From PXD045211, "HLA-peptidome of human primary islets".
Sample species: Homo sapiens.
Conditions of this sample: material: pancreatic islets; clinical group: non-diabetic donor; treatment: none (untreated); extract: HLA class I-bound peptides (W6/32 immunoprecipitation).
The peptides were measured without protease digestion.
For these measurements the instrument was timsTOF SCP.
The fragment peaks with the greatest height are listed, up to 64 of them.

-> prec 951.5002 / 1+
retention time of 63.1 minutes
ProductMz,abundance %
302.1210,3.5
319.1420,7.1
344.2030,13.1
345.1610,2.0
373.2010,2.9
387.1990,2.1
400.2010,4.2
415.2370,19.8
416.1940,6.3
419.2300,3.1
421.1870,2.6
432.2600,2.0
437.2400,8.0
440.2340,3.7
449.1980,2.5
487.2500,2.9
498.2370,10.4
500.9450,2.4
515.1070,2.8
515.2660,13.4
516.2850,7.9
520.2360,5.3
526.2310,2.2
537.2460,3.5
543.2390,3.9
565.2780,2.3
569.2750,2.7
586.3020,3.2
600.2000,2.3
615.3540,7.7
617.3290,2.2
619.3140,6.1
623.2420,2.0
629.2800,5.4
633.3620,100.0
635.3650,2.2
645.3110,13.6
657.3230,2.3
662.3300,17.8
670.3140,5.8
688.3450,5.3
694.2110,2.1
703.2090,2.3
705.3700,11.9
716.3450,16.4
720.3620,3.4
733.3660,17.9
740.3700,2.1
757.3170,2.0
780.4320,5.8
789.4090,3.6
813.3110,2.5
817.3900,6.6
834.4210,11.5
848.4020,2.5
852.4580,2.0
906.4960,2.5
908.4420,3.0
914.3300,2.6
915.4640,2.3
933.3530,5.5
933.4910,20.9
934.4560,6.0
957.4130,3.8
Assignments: 319.1420 (b3), 344.2030 (internal FPV), 415.2370 (internal PVFA), 416.1940 (b4), 419.2300 (y4-18), 437.2400 (y4), 498.2370 (b5-17), 515.2660 (b5), 516.2850 (internal PVFAT), 615.3540 (y6-18), 633.3620 (y6), 645.3110 (b6-17), 662.3300 (b6), 705.3700 (a7), 716.3450 (b7-17), 733.3660 (b7), 780.4320 (y7), 817.3900 (b8-17), 834.4210 (b8), 933.4910 (prec-18), 934.4560 (prec-17)
Sequence: NGFPVFATV
How sure: 0.99
Mods: none
Chemical formula: C46H66N10O12
Calculated mass: 950.4862 Da
Error: +7.1 ppm
Intensity explained: 71%
Bond coverage: 7 of 8
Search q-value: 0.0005
Protein: DNA replication licensing factor MCM2 (MCM2, P49736)
Organism: Homo sapiens
Observed mass: 950.493 Da
Stretches of unproven order: N1-G2